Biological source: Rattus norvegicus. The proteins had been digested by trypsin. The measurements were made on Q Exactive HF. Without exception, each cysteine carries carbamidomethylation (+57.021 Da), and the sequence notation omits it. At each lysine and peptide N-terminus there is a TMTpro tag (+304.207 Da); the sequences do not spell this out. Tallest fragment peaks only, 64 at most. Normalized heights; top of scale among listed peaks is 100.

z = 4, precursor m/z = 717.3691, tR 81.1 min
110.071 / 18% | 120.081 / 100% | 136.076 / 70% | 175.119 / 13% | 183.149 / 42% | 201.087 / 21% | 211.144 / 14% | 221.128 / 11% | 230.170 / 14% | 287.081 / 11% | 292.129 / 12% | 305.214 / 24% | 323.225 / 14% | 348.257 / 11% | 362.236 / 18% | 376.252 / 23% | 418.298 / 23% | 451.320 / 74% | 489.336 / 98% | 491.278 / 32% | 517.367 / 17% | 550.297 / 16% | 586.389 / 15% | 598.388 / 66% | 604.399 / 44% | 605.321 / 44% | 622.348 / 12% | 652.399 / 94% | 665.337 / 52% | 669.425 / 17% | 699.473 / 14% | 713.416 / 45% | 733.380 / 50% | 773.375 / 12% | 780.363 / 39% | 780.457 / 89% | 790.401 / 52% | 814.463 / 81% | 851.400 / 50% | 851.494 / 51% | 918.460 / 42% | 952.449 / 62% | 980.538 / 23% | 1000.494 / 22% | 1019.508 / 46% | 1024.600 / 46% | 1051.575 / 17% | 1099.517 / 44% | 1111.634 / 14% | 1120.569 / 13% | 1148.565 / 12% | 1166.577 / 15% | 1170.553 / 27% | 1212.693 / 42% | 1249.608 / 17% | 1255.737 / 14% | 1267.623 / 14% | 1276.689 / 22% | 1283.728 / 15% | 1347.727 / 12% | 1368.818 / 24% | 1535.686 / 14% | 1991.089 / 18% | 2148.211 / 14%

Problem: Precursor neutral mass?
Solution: Using (m/z − 1.00728) × 4, the mass is 2865.447 Da.

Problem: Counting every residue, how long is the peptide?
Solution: It has 21 residues.

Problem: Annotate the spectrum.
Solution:
  451.320 y(1) +K
  598.388 y(2) +F
  713.416 y(3) +D
  814.463 y(4) +T
  1024.600 y(6) +PI
  1111.634 y(7) +S
  362.236 b(1) +G
  491.278 b(2) +E
  605.321 b(3) +N
  733.380 b(4) +Q
  790.401 b(5) +G
  918.460 b(6) +Q
  1019.508 b(7) +T
  1166.577 b(8) +F
  1267.623 b(9) +T
  773.375 b(5)-NH3
  1148.565 b(8)-H2O
  1249.608 b(9)-H2O
  120.081 immonium F
  305.214 whole tag

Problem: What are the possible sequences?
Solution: GENQGQTFTCGSALSPITDFK, 99%